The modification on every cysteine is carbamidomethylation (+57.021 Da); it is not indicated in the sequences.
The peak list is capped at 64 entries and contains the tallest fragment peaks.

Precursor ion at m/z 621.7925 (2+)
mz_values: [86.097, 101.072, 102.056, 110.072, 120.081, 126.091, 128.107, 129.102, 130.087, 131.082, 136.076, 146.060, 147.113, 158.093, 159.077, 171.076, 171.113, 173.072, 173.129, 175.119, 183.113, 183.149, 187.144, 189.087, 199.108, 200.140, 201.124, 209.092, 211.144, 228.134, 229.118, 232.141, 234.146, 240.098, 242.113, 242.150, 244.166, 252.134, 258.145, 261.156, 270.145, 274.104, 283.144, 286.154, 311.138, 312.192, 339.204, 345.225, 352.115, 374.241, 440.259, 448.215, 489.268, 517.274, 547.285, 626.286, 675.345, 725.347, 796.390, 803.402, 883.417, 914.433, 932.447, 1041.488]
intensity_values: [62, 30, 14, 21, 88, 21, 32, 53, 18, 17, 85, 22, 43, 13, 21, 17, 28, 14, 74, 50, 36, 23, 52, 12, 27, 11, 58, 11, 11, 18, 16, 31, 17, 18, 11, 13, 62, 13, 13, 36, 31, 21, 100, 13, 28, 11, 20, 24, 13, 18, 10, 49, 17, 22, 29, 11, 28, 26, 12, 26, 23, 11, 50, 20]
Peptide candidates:
#1 FYEQQVGSER (confidence 0.99)
Precursor error: +2.2 ppm
Explained intensity: 35%
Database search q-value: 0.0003
Residues the ladder does not order: F1-Y2, G7-E9
Peak annotations:
| m/z | ion |
|---|---|
| 101.072 | imm. Q |
| 102.056 | imm. E |
| 120.081 | imm. F |
| 136.076 | imm. Y |
| 158.093 | y1-NH3 |
| 175.119 | y1 |
| 274.104 | GSE internal |
| 283.144 | a2 |
| 286.154 | y2-H2O |
| 311.138 | b2 |
| 448.215 | y4 |
| 547.285 | y5 |
| 675.345 | y6 |
| 803.402 | y7 |
| 914.433 | y8-H2O |
| 932.447 | y8 |

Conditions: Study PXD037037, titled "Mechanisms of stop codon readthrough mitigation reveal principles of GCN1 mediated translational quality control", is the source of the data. The study's record names Caenorhabditis elegans and Homo sapiens. For digestion, trypsin was used. MS/MS on Q Exactive HF, fragmentation by HCD.